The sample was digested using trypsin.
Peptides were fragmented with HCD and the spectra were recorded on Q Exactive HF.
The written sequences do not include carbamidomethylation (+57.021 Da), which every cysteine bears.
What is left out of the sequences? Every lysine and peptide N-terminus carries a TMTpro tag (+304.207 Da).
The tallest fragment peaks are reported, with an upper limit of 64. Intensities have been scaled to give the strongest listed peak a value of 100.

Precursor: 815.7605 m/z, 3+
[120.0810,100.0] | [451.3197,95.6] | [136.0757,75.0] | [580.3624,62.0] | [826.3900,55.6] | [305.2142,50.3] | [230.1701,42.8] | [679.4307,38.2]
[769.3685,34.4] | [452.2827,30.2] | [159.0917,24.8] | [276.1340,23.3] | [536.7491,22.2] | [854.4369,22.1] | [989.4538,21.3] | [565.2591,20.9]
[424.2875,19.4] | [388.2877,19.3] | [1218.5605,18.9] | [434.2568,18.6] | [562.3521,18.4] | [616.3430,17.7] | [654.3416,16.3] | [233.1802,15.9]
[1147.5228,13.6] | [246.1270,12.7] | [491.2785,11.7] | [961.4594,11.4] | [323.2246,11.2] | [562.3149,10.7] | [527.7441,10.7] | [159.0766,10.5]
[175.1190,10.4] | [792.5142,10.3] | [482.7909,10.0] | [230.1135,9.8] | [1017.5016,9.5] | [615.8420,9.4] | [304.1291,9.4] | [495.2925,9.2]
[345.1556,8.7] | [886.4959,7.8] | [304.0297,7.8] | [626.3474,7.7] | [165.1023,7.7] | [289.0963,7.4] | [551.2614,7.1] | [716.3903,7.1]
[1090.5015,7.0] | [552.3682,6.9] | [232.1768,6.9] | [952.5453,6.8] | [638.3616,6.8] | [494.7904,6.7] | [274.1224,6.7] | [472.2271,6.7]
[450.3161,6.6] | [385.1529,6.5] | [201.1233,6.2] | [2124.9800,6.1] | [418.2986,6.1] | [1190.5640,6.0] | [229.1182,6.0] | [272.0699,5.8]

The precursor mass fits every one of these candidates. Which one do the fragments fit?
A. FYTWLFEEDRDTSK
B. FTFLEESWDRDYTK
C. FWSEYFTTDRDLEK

C

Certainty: 99%
Assigned peaks: 120.0810: immonium F | 136.0757: immonium Y | 159.0917: immonium W | 201.1233: DL-CO internal | 229.1182: DL internal | 305.2142: whole tag | 424.2875: a1 | 451.3197: y1 | 452.2827: b1 | 482.7909: y5++ | 562.3521: y2-H2O | 580.3624: y2 | 638.3616: b2 | 854.4369: b4 | 989.4538: b13-NH3++ | 1017.5016: b5